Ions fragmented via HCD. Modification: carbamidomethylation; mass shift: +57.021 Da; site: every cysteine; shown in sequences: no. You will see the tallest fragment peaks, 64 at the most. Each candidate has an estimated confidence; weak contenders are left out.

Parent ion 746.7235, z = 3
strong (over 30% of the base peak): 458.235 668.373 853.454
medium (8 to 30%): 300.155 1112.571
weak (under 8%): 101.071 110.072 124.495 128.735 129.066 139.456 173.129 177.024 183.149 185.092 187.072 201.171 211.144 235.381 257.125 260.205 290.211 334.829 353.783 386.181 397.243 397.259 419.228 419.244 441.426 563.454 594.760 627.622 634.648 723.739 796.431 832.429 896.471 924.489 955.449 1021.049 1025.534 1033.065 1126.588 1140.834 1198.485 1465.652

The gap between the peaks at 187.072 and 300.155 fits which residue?
The two peaks differ by 113.083; this matches leucine or isoleucine (L/I), residue mass 113.084.

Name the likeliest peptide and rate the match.
GEIFPSRDPITTAGQPLPGER 99%

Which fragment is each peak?
y6 (668.373), y8 (853.454), y4 (458.235), b3 (300.155), b10 (1112.571), y17^2 (896.471), b2 (187.072), y11 (1126.588), y10 (1025.534), y9 (924.489), int PI (211.144), int PI-CO (183.149), y7 (796.431), int AG (129.066), int PS (185.092), int AGQ (257.125), Imm-Q (101.071)